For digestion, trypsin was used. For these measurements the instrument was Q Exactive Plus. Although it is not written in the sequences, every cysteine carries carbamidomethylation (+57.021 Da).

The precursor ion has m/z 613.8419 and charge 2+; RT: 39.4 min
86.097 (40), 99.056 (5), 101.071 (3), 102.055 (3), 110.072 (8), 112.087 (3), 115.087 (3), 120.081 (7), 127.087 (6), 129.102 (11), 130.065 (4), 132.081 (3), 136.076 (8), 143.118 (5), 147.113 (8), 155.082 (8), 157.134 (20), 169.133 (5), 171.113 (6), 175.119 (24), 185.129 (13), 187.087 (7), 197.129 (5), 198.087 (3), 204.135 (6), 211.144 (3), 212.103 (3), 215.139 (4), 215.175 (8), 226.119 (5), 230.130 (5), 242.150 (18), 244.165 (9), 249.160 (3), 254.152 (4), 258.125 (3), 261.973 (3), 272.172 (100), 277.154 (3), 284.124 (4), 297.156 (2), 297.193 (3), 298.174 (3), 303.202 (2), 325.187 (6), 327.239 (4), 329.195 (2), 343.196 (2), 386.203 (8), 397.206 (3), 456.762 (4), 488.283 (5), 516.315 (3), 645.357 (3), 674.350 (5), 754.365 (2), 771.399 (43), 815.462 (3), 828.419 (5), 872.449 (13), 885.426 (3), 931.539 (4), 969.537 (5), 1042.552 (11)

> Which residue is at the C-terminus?
Arginine, written R.

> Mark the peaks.
y1 +R at 175.12; y4 +LAE at 488.28; y6 +GE at 674.35; y7 +P at 771.40; y7++ at 386.20; y8 +T at 872.45; y10 +GL at 1042.55; b2 +AL at 185.13; b3 +G at 242.15; a2 at 157.13; int PGE at 284.12; int PGEL at 397.21; L/I immonium at 86.10; E immonium at 102.06; R-NH3 immonium at 112.09

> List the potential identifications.
ALGLTPGELAER
Confidence: 99%
Next best: none
Likely co-fragmented peptide: AWGPGLEGGVVGK, 2+, precursor 613.83. Ions: y1 at 147.11; y2 at 204.14; b2 at 258.13; y3 at 303.20; y6 at 516.32; y7 at 645.36; y9 at 815.46; y11 at 969.54